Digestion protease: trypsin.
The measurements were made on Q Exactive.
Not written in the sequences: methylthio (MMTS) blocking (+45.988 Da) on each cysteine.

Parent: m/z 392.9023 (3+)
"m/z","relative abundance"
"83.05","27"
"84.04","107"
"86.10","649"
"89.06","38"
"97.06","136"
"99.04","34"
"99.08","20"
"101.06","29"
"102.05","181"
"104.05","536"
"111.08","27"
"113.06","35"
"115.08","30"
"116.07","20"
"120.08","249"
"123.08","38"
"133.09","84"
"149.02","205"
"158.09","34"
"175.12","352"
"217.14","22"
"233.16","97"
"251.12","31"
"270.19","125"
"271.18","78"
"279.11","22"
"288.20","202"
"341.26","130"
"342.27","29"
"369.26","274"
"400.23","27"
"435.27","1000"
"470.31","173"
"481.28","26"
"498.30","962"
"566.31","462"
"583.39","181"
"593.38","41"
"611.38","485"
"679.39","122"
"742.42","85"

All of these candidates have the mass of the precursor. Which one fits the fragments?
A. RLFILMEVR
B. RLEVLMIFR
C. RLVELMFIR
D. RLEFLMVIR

It is C, RLVELMFIR.

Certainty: 99%
Fragment matches: {"imm E-H2O": 84.04, "imm L/I": 86.10, "imm E": 102.05, "imm M": 104.05, "imm F": 120.08, "y1-NH3": 158.09, "y1": 175.12, "int(MF-CO)": 251.12, "b2": 270.19, "y2-NH3": 271.18, "int(MF)": 279.11, "y2": 288.20, "a3": 341.26, "b3": 369.26, "y3": 435.27, "a4": 470.31, "b4-NH3": 481.28, "b4": 498.30, "y4": 566.31, "a5": 583.39, "b5-H2O": 593.38, "b5": 611.38, "y5": 679.39, "b6": 742.42}